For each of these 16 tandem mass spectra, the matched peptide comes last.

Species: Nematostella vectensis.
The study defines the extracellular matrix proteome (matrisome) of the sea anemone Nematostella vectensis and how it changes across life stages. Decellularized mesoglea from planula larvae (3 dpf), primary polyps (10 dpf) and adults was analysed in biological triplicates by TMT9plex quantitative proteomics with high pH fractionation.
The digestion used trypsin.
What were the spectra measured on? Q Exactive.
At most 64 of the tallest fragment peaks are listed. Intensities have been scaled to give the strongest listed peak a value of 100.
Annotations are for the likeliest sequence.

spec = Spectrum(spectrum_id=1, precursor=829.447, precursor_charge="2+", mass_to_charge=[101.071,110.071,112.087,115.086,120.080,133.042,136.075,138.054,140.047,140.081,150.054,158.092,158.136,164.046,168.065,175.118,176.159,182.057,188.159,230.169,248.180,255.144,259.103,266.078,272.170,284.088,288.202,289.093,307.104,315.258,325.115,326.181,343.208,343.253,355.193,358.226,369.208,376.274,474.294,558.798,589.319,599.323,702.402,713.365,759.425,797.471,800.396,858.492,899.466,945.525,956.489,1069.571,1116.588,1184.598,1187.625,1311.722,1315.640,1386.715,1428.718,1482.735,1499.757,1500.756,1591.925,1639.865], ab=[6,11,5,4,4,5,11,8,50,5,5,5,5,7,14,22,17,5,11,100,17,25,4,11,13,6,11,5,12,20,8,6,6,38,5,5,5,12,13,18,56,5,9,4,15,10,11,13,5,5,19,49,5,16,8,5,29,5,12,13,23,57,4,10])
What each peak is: 230.17 whole tag, 589.32 b3, 1069.57 y11, 343.25 b1, 1315.64 y13, 255.14 y2-NH3, 175.12 y1, 315.26 a1, 956.49 y10, 1184.60 y12, 759.43 b5, 858.49 b6, 272.17 y2, 474.29 b2, 800.40 y8, 702.40 b4, 1187.63 b10, 326.18 y3-NH3, 343.21 y3, 101.07 imm(Q), 112.09 imm(R-NH3), 899.47 y9, 1386.72 b12, 158.09 y1-NH3, 1116.59 b9, 945.53 b7, 599.32 y6, 713.37 y7, 259.10 internal SNG
Proposed sequence: (+229.16)-LMDLGVSNGAQAPR (0.99)
Modified residues: a TMT 6/10/11-plex tag on the N-terminus
Calculated monoisotopic mass: 1656.8820 Da
Neutral mass: 1656.879 Da

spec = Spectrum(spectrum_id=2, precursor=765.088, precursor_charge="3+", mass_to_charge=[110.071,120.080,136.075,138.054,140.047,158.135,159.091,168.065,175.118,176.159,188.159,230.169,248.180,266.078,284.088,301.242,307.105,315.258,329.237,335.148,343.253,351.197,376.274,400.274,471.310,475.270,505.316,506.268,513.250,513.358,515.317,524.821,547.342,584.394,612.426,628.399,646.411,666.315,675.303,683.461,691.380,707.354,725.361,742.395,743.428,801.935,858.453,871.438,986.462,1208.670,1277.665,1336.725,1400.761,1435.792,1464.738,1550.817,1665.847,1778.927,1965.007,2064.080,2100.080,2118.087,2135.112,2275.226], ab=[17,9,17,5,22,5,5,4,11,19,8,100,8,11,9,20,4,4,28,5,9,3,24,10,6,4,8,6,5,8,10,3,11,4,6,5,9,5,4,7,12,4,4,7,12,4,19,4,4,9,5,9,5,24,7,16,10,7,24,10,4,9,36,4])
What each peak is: 230.17 whole tag, 329.24 b1, 376.27 y1, 1965.01 y12, 1435.79 y8, 301.24 a1, 858.45 b5, 1550.82 y9, 743.43 b4, 691.38 y4, 1665.85 y10, 515.32 b2, 1336.73 y7, 1208.67 y6, 505.32 y2, 1778.93 y11, 159.09 imm(W), 628.40 b3, 801.94 b9^2+, 524.82 y5^2+
Proposed sequence: (+229.16)-VWLDDVQC(+57.02)K(+229.16)GEEK(+229.16) (0.99)
Modified residues: a TMT 6/10/11-plex tag on the N-terminus, carbamidomethylation on C8, a TMT 6/10/11-plex tag on K9 and a TMT 6/10/11-plex tag on K13
Calculated monoisotopic mass: 2292.2393 Da
Protein: Deleted in malignant brain tumors 1 protein-like (NEMVEDRAFT_v1g199744, A7RNK2)
Neutral mass: 2292.242 Da

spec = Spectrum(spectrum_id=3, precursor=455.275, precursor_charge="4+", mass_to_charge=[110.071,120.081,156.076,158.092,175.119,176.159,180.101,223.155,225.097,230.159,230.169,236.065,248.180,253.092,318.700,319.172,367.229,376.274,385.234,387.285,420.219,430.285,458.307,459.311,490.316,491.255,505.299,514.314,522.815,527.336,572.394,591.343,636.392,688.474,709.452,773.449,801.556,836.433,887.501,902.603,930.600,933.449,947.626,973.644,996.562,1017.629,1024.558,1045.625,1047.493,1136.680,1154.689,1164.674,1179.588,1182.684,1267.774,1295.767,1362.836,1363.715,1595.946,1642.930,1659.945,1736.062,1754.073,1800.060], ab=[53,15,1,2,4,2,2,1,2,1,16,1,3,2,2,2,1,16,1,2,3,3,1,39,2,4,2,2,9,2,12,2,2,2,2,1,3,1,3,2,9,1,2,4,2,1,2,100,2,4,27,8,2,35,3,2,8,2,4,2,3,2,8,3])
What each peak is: 1045.63 b5, 110.07 imm(H), 459.31 y2-CH4SO, 1182.68 b6, 1154.69 a6, 376.27 y1, 230.17 whole tag, 572.39 y3-CH4SO, 930.60 b4, 1164.67 b6-H2O, 801.56 b3, 1267.77 a7, 902.60 a4, 225.10 internal DH-CO, 318.70 y3^2+, 505.30 y2-H2O, 636.39 y3, 688.47 b2, 253.09 internal DH, 1295.77 b7, 709.45 y4-CH4SO, 514.31 b5-H2O^2+, 773.45 y4, 1017.63 a5
Proposed sequence: (+229.16)-TK(+229.16)LEDHLM(+15.99)K(+229.16) (0.99)
Modified residues: a TMT 6/10/11-plex tag on the N-terminus, a TMT 6/10/11-plex tag on K2, oxidation on M8 and a TMT 6/10/11-plex tag on K9
Calculated monoisotopic mass: 1817.0689 Da
Protein: Tektin (NEMVEDRAFT_v1g243989, A7SAK1)
Neutral mass: 1817.071 Da

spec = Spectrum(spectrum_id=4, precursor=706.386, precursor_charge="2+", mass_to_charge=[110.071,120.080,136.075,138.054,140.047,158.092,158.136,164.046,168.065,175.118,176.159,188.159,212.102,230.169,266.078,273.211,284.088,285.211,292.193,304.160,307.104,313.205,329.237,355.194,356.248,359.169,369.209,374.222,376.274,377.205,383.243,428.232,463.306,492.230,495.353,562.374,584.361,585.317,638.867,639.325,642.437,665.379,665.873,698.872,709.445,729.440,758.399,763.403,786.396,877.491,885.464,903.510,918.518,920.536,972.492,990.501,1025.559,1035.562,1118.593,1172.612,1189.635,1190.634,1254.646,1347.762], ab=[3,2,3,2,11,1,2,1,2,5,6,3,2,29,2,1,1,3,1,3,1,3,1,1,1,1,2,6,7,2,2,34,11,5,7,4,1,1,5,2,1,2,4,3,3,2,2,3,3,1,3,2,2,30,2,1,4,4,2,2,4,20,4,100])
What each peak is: 428.23 b2-CH4SO, 920.54 y6, 230.17 whole tag, 463.31 y2, 376.27 y1, 492.23 b2, 562.37 y3, 1035.56 y7, 786.40 b5-CH4SO, 709.45 y4, 885.46 b6-CH4SO, 120.08 imm(F), 639.33 b4-CH4SO, 377.21 b1, 903.51 y6-NH3, 972.49 b7-CH4SO
Proposed sequence: (+229.16)-M(+15.99)DPNFVSK(+229.16) (0.99)
Modified residues: a TMT 6/10/11-plex tag on the N-terminus, oxidation on M1 and a TMT 6/10/11-plex tag on K8
Calculated monoisotopic mass: 1410.7583 Da
Protein: 14-3-3 domain-containing protein (NEMVEDRAFT_v1g165473, A7S252)
Neutral mass: 1410.757 Da

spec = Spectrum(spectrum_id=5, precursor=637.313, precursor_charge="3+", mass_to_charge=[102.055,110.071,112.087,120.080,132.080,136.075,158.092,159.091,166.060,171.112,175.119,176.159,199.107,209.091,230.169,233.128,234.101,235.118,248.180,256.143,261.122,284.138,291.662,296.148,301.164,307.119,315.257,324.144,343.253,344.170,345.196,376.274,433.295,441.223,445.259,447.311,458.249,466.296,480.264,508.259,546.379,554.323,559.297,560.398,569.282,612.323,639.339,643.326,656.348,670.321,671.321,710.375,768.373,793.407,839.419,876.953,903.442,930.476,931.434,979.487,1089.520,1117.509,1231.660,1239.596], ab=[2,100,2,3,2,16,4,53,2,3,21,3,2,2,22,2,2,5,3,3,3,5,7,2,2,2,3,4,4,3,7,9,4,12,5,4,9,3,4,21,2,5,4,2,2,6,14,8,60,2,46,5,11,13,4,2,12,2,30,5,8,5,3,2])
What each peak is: 110.07 imm(H), 656.35 y5, 159.09 imm(W), 671.32 b3, 931.43 b5, 230.17 whole tag, 175.12 y1, 508.26 b2, 136.08 imm(Y), 793.41 y6, 441.22 y3-NH3, 903.44 a5, 768.37 b4, 458.25 y3, 1089.52 a6, 643.33 a3, 345.20 b1, 235.12 internal HP, 1117.51 b6, 979.49 y7, 284.14 internal PW, 480.26 a2, 559.30 y4, 324.14 internal WH, 158.09 y1-NH3, 256.14 internal PW-CO, 171.11 internal PT-CO, 261.12 internal YP, 344.17 y2-NH3, 233.13 internal YP-CO, 1239.60 y9, 199.11 internal PT, 112.09 imm(R-NH3), 296.15 internal WH-CO
Proposed sequence: (+229.16)-DYYPYWHPTPWR (0.99)
Modified residues: a TMT 6/10/11-plex tag on the N-terminus
Calculated monoisotopic mass: 1908.9150 Da
Protein: Protein DD3-3 (NEMVEDRAFT_v1g100529, A7S197)
Neutral mass: 1908.917 Da

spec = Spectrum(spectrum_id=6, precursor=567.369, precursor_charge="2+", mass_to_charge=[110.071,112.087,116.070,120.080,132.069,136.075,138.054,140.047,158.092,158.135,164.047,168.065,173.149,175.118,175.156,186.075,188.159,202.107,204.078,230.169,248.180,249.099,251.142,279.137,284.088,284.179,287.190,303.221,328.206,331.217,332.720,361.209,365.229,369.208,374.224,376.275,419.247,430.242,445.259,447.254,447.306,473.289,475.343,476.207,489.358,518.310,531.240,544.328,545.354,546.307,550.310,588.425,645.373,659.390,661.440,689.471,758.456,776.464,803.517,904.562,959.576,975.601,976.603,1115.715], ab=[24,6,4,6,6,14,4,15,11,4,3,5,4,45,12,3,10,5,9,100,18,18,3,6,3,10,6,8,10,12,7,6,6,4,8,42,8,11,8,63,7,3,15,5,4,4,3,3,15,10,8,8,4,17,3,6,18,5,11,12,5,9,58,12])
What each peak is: 230.17 whole tag, 376.28 y1, 758.46 b6, 374.22 b2, 287.19 b1, 645.37 b5, 489.36 y2, 661.44 y4, 544.33 b4, 473.29 b3
Proposed sequence: (+229.16)-GSVATIK(+229.16) (0.90)
Modified residues: a TMT 6/10/11-plex tag on the N-terminus and a TMT 6/10/11-plex tag on K7
Calculated monoisotopic mass: 1132.7222 Da
Protein: Enoyl-CoA delta isomerase 1, mitochondrial (NEMVEDRAFT_v1g202352, A7RUH9)
Neutral mass: 1132.723 Da

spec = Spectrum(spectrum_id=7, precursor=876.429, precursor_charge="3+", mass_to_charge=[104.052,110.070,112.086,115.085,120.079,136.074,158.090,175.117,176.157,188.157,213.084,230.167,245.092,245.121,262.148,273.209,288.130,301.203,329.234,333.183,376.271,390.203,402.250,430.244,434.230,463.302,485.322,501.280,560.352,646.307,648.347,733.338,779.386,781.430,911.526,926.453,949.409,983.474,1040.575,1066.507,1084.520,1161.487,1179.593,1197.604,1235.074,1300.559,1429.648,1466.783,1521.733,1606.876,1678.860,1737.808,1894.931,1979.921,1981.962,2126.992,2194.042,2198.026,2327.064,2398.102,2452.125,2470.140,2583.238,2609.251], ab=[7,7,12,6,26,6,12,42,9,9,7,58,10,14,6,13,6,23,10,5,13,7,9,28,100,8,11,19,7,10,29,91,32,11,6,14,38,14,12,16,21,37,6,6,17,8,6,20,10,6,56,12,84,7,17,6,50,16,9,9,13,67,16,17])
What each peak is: 434.23 y4, 733.34 y7, 1894.93 b15, 230.17 whole tag, 1678.86 b13, 2194.04 b18, 175.12 y1, 949.41 y9, 1161.49 y11, 779.39 b5, 648.35 b4, 430.24 b2, 120.08 imm(F), 301.20 b1, 1084.52 b8, 1466.78 b11, 501.28 b3, 1981.96 b16, 2198.03 y20, 1066.51 b8-H2O, 245.12 y2-NH3, 983.47 b7, 926.45 b6, 273.21 a1, 158.09 y1-NH3, 112.09 imm(R-NH3), 646.31 y6, 2327.06 y21, 402.25 a2, 1300.56 y12-NH3, 1979.92 y18, 104.05 imm(M), 213.08 internal PD, 2126.99 y19, 1197.60 b9, 1179.59 b9-H2O, 262.15 y2, 333.18 y3
Proposed sequence: (+229.16)-AEAFMFGTIIRPDTDSPDTASR (0.99)
Modified residues: a TMT 6/10/11-plex tag on the N-terminus
Calculated monoisotopic mass: 2626.2900 Da
Protein: START domain-containing protein (NEMVEDRAFT_v1g240754, A7RUB3)
Neutral mass: 2626.265 Da

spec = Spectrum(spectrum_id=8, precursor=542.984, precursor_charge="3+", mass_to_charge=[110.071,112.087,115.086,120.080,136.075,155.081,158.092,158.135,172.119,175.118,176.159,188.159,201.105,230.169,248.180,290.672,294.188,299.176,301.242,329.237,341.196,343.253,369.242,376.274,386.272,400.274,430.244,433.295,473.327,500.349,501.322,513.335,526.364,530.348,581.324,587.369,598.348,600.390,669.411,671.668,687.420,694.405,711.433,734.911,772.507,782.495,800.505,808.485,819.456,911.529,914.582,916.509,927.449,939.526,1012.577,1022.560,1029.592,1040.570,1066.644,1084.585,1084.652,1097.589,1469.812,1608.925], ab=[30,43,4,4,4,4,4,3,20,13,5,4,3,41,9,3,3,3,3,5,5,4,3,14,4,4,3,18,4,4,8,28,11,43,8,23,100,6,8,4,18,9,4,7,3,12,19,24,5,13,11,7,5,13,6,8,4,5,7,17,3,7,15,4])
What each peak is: 598.35 b3, 530.35 y3, 112.09 imm(R-NH3), 230.17 whole tag, 808.49 b5, 587.37 y4, 433.30 y2, 376.27 y1, 911.53 a6, 939.53 b6, 694.41 b4-NH3, 581.32 b3-NH3, 1022.56 b7-H2O, 916.51 y7, 1097.59 b8, 1012.58 a7, 1040.57 b7, 819.46 y6, 155.08 internal GP, 711.43 b4, 386.27 b1, 1029.59 y8, 294.19 y4^2+, 290.67 b3-H2O^2+
Proposed sequence: (+229.16)-RPDLPMTGPGK(+229.16) (0.99)
Modified residues: a TMT 6/10/11-plex tag on the N-terminus and a TMT 6/10/11-plex tag on K11
Calculated monoisotopic mass: 1625.9329 Da
Protein: WD repeat-containing protein 70 (NEMVEDRAFT_v1g85299, A7RL14)
Neutral mass: 1625.930 Da

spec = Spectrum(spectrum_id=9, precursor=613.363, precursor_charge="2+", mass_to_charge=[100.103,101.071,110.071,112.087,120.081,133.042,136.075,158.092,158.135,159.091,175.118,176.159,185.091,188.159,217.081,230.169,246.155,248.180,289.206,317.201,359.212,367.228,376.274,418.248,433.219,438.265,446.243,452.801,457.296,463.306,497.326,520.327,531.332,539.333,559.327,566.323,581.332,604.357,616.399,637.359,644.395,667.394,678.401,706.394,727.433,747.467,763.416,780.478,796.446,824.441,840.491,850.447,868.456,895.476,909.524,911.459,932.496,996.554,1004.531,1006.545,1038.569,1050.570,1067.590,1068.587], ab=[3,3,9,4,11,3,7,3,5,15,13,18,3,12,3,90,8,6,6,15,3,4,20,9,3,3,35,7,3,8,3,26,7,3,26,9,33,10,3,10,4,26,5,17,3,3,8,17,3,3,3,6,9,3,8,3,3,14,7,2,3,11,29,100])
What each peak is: 230.17 whole tag, 446.24 b2, 520.33 y3, 667.39 y4, 559.33 b3, 376.27 y1, 706.39 b4, 780.48 y5, 317.20 b1, 120.08 imm(F), 604.36 parent-H2O^2+, 418.25 a2, 463.31 y2, 763.42 b5, 909.52 y6, 531.33 a3, 289.21 a1, 850.45 b6, 678.40 a4
Proposed sequence: (+229.16)-SELFGSK(+229.16) (0.99)
Modified residues: a TMT 6/10/11-plex tag on the N-terminus and a TMT 6/10/11-plex tag on K7
Calculated monoisotopic mass: 1224.7120 Da
Protein: Phospholipase A2 (NEMVEDRAFT_v1g199410, A7RMR9)
Neutral mass: 1224.711 Da

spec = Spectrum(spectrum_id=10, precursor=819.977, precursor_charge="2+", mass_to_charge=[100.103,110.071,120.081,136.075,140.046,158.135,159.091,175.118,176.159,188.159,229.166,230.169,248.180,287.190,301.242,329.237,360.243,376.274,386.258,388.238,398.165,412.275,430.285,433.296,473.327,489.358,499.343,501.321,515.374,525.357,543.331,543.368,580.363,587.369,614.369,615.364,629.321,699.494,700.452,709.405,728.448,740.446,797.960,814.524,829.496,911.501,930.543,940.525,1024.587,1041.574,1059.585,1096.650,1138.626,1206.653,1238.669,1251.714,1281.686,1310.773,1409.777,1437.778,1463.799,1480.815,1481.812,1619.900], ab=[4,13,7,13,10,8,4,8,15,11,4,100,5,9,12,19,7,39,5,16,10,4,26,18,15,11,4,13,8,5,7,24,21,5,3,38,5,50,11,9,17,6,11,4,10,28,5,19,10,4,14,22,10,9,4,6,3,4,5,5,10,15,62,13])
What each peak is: 230.17 whole tag, 376.27 y1, 615.36 b4, 911.50 y6, 580.36 y3, 433.30 y2, 728.45 b5, 388.24 b2, 473.33 a3, 1059.59 b8, 501.32 b3, 700.45 a5, 1138.63 y8, 1024.59 y7, 829.50 b6, 709.41 y4, 287.19 b1, 1206.65 b9, 360.24 a2, 120.08 imm(F), 1251.71 y9, 930.54 b7, 587.37 a4, 1041.57 b8-H2O
Proposed sequence: (+229.16)-GTLNITTEFGK(+229.16) (0.99)
Modified residues: a TMT 6/10/11-plex tag on the N-terminus and a TMT 6/10/11-plex tag on K11
Calculated monoisotopic mass: 1637.9394 Da
Neutral mass: 1637.939 Da

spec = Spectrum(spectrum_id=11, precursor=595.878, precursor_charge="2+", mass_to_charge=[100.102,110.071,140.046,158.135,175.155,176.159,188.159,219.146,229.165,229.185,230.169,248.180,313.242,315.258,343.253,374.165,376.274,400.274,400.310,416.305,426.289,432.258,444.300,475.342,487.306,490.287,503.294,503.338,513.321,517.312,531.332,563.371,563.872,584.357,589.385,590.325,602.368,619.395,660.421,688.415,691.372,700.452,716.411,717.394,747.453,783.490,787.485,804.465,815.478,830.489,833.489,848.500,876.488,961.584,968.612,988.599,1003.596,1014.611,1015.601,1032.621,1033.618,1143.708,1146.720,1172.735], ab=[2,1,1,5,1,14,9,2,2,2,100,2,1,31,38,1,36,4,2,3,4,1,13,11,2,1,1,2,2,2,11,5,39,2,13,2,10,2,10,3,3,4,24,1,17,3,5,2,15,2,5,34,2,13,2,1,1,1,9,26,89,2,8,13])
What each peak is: 230.17 whole tag, 343.25 b1, 376.27 y1, 848.50 y6, 315.26 a1, 716.41 b5, 747.45 y5, 815.48 b6, 444.30 b2, 589.39 y3, 475.34 y2, 531.33 b3, 602.37 b4, 660.42 y4, 787.49 a6, 426.29 b2-H2O, 688.42 a5, 416.31 a2, 503.34 a3, 513.32 b3-H2O, 584.36 b4-H2O, 830.49 y6-H2O, 374.17 internal TSAN
Proposed sequence: (+229.16)-LTSANVK(+229.16) (0.99)
Modified residues: a TMT 6/10/11-plex tag on the N-terminus and a TMT 6/10/11-plex tag on K7
Calculated monoisotopic mass: 1189.7436 Da
Protein: VWFA domain-containing protein (NEMVEDRAFT_v1g224783, A7TB95)
Neutral mass: 1189.741 Da

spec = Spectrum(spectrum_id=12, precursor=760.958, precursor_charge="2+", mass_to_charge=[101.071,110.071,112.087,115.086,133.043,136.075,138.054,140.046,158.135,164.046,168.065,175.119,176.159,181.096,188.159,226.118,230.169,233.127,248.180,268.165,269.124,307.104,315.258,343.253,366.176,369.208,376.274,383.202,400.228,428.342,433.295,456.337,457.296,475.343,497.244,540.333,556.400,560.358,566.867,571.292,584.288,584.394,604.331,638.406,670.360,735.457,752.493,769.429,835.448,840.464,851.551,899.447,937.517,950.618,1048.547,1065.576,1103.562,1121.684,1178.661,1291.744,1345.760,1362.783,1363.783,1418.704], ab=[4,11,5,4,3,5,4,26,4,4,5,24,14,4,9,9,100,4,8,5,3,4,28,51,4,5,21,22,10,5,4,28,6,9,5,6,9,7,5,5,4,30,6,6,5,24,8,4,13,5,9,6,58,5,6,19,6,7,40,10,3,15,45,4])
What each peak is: 230.17 whole tag, 937.52 y9, 343.25 b1, 1178.66 y11, 584.39 b3, 456.34 b2, 315.26 a1, 175.12 y1, 735.46 b5-NH3, 383.20 y3-NH3, 1065.58 y10, 400.23 y3, 851.55 b6, 226.12 internal QP, 556.40 a3, 1121.68 b9, 1048.55 y10-NH3, 428.34 a2, 112.09 imm(R-NH3), 670.36 y6, 497.24 y4-NH3, 950.62 b7, 840.46 y8, 571.29 y5, 268.17 internal PAV, 769.43 y7, 101.07 imm(Q), 269.12 internal GNP
Proposed sequence: (+229.16)-IIQPAVVGNPQR (0.99)
Modified residues: a TMT 6/10/11-plex tag on the N-terminus
Calculated monoisotopic mass: 1519.9038 Da
Protein: Actin-like protein (NEMVEDRAFT_v1g72142, A7S2B1)
Neutral mass: 1519.901 Da

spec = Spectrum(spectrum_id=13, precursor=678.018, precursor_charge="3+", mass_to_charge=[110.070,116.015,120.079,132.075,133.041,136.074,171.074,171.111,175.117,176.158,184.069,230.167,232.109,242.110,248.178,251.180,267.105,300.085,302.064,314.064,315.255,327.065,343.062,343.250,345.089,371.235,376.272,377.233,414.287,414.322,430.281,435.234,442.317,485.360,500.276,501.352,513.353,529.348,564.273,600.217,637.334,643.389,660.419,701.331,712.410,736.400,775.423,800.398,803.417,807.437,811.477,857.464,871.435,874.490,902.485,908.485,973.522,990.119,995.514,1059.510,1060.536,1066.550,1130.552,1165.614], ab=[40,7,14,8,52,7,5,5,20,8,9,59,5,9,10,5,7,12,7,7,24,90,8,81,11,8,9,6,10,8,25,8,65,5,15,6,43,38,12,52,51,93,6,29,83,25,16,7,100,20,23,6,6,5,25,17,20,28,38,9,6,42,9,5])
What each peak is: 803.42 b5, 643.39 b4, 343.25 b1, 230.17 whole tag, 133.04 imm(C(cam)), 637.33 y5-CH4SO, 1066.55 y10-CH4SO, 110.07 imm(H), 529.35 b3, 995.51 y9-CH4SO, 701.33 y5, 736.40 y6-CH4SO, 902.49 b6, 430.28 b2, 315.26 a1, 175.12 y1, 807.44 y7-CH4SO, 973.52 b7, 908.49 y8-CH4SO, 775.42 a5, 500.28 y4-CH4SO, 564.27 y4, 1130.55 y10, 1059.51 y9, 371.24 y3-CH4SO, 435.23 y3, 800.40 y6, 871.44 y7, 501.35 a3, 1165.61 y11-CH4SO, 874.49 a6
Proposed sequence: (+229.16)-LSVNC(+57.02)VASTAVHELM(+15.99)R (0.99)
Modified residues: a TMT 6/10/11-plex tag on the N-terminus, carbamidomethylation on C5 and oxidation on M15
Calculated monoisotopic mass: 2031.0444 Da
Protein: Nucleolar protein 58 (NEMVEDRAFT_v1g238448, A7RI45)
Neutral mass: 2031.032 Da

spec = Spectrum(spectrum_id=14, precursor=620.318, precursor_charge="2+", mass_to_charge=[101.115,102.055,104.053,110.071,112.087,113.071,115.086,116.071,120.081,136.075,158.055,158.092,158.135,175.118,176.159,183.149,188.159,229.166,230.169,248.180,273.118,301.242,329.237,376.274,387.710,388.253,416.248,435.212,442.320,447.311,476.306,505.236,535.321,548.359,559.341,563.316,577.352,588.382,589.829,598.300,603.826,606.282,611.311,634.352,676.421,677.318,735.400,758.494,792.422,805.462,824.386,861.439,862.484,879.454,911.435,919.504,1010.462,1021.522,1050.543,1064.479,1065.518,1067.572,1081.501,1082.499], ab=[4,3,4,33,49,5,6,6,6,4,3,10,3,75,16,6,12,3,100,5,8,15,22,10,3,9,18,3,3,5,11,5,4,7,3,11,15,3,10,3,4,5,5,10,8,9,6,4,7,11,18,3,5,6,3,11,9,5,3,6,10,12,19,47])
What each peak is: 230.17 whole tag, 175.12 y1, 112.09 imm(R-NH3), 824.39 y8, 416.25 b1, 563.32 b2, 1065.52 b8, 158.09 y1-NH3, 634.35 b3, 388.25 a1, 677.32 y7, 273.12 y2-NH3, 792.42 b5, 879.45 b6, 120.08 imm(F), 735.40 b4, 505.24 y5, 611.31 parent-H2O^2+, 606.28 y6, 535.32 a2, 861.44 b6-H2O
Proposed sequence: (+229.16)-WFATGSADR (0.99)
Modified residues: a TMT 6/10/11-plex tag on the N-terminus
Calculated monoisotopic mass: 1238.6247 Da
Protein: Pleiotropic regulator 1 (NEMVEDRAFT_v1g247133, A7SSI1)
Neutral mass: 1238.621 Da

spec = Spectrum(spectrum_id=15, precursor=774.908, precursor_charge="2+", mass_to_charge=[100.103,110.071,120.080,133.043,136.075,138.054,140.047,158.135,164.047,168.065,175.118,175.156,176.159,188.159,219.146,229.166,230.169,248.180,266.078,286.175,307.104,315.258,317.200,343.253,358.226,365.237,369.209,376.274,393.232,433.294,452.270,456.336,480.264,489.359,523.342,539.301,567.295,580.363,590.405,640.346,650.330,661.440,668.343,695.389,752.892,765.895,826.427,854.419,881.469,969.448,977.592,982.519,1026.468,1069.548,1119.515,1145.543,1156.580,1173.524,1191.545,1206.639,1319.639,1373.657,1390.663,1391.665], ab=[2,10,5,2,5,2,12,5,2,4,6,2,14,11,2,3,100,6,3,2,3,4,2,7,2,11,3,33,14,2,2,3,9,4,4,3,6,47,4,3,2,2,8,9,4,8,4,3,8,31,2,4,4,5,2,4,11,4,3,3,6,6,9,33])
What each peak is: 230.17 whole tag, 580.36 y3, 376.27 y1, 969.45 b6, 393.23 b1, 365.24 a1, 1156.58 y8, 695.39 y4, 480.26 b2, 765.90 parent-H2O^2+, 668.34 b4, 881.47 y5, 567.30 b3, 136.08 imm(Y), 120.08 imm(F), 1069.55 y7, 1026.47 b7, 826.43 a5, 523.34 y2, 982.52 y6, 640.35 a4, 854.42 b5, 539.30 a3, 650.33 b4-H2O, 452.27 a2
Proposed sequence: (+229.16)-YSSTWDGFK(+229.16) (0.99)
Modified residues: a TMT 6/10/11-plex tag on the N-terminus and a TMT 6/10/11-plex tag on K9
Calculated monoisotopic mass: 1547.8026 Da
Protein: Mitochondrial carrier protein (NEMVEDRAFT_v1g128500, A7SR69)
Neutral mass: 1547.801 Da

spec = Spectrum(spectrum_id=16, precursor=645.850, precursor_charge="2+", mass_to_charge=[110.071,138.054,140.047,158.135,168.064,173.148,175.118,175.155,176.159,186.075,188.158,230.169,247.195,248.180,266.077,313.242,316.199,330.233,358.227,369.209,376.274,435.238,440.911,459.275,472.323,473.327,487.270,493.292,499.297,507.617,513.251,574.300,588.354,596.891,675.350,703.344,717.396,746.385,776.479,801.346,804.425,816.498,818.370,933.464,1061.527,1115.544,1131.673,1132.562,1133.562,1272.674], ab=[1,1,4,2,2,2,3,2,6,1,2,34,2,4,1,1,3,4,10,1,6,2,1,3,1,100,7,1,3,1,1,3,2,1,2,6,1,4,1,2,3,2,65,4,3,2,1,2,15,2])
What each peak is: 473.33 y2, 818.37 b5, 230.17 whole tag, 358.23 b1, 487.27 b2, 703.34 b4, 376.27 y1, 330.23 a1, 933.46 y6, 574.30 b3, 804.43 y5, 459.28 a2, 588.35 y3, 675.35 a4, 801.35 b5-NH3, 717.40 y4
Proposed sequence: (+229.16)-QESEDPK(+229.16) (0.99)
Modified residues: a TMT 6/10/11-plex tag on the N-terminus and a TMT 6/10/11-plex tag on K7
Calculated monoisotopic mass: 1289.6869 Da
Protein: ATP synthase subunit gamma (NEMVEDRAFT_v1g239595, A7RNI6)
Neutral mass: 1289.685 Da